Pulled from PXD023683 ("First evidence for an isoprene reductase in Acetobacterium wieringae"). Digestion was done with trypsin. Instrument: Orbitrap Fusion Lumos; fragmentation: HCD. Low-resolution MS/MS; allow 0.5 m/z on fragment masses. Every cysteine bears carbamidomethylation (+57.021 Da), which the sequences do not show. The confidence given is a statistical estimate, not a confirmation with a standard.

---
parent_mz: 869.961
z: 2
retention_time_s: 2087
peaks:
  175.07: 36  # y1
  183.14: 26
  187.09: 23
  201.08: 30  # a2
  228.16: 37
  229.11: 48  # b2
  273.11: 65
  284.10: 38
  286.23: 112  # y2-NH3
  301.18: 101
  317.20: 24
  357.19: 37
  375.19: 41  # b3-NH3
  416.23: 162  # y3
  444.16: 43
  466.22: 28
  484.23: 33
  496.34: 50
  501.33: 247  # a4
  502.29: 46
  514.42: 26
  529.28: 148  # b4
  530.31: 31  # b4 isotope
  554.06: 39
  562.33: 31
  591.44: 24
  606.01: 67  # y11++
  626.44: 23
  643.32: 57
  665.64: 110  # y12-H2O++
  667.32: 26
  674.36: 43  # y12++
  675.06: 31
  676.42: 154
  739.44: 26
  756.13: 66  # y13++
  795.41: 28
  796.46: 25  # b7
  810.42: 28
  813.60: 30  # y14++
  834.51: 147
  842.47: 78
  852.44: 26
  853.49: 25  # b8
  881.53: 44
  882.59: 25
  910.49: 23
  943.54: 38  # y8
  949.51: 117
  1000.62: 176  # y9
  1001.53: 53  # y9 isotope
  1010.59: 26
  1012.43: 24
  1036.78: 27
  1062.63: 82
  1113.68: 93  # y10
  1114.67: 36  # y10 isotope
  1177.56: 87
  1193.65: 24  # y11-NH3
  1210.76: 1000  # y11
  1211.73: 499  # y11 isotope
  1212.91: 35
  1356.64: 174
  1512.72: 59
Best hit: IDYHPIGGEIIDLQR - secure
Modifications: none
Matched intensity: 61%
Observed mass: 1737.907 Da